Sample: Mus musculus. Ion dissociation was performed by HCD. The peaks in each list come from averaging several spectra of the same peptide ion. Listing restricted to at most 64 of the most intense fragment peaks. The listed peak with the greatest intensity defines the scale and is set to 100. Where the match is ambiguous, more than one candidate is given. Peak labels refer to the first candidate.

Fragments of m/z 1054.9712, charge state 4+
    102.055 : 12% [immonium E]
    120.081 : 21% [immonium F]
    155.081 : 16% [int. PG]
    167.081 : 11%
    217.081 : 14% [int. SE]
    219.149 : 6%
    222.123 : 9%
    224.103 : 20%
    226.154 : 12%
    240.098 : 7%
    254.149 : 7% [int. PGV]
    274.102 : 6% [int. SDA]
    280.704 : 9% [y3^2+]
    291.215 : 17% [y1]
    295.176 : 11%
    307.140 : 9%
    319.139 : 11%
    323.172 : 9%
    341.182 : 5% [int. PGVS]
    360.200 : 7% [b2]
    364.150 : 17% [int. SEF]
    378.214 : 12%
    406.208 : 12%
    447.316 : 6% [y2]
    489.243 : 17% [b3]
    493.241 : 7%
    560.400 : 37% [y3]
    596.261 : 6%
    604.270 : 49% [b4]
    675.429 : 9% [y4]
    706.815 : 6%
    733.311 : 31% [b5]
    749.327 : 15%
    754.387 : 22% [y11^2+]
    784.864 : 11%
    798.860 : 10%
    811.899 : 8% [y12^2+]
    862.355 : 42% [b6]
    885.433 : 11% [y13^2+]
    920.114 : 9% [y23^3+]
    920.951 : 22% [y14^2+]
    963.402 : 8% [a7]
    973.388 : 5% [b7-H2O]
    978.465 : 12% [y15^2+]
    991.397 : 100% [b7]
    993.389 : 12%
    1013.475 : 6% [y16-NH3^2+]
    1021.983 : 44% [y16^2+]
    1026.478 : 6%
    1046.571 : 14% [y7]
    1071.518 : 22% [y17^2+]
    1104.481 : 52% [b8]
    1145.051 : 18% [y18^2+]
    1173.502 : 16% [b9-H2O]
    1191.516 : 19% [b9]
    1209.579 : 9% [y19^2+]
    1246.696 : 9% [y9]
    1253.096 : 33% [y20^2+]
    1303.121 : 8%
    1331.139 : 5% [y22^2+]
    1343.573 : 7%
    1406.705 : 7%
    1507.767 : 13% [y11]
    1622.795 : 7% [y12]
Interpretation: [iTRAQ4plex]-SQEDEEEISTS[Phospho]PGVSEFVSDAFDTC[Carbamidomethyl]SLNQEDLRK[iTRAQ4plex]
Confidence: high
Mods: an iTRAQ 4-plex tag on the N-terminus, phosphorylation on S11, carbamidomethylation on C25 and an iTRAQ 4-plex tag on K34 | Elemental formula: C167[13C]6H271N44[15N]2O72PS | Species: Mus musculus